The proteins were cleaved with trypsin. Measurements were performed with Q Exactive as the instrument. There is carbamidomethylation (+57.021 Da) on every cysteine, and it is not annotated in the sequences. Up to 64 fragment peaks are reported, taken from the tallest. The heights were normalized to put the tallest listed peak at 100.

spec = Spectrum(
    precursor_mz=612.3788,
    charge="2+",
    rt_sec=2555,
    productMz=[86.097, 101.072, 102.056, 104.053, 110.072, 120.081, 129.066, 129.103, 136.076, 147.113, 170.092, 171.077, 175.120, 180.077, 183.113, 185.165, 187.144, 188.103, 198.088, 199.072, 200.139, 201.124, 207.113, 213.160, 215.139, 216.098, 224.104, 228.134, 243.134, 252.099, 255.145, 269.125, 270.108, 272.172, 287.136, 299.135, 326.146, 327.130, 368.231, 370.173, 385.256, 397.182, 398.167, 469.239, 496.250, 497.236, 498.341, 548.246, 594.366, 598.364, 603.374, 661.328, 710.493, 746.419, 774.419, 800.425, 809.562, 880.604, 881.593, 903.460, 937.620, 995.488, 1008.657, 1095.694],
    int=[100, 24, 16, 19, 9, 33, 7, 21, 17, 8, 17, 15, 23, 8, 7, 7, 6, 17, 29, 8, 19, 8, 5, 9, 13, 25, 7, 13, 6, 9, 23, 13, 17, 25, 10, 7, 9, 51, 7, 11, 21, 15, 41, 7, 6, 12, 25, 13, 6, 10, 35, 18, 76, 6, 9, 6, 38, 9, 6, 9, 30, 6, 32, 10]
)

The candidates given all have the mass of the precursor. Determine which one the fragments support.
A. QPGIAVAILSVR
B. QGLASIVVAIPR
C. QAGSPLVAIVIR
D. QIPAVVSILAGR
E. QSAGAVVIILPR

Answer: E, QSAGAVVIILPR. How many b and y ions does each candidate match? 2 for A, 4 for B, 3 for C, 2 for D and 12 for E.

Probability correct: 0.99
Peak annotations:
86.097	Imm-L/I
101.072	a1
129.066	AG internal
175.120	y1
185.165	VI-CO internal
188.103	a2
198.088	b2-H2O
199.072	b2-NH3
213.160	VI internal
216.098	b2
228.134	GAV internal
255.145	y2-NH3
269.125	b3-H2O
270.108	b3-NH3
272.172	y2
287.136	b3
326.146	b4-H2O
327.130	b4-NH3
368.231	y3-NH3
385.256	y3
397.182	b5-H2O
398.167	b5-NH3
496.250	b6-H2O
497.236	b6-NH3
498.341	y4
603.374	precursor-H2O^2
710.493	y6
809.562	y7
880.604	y8
937.620	y9
1008.657	y10
1095.694	y11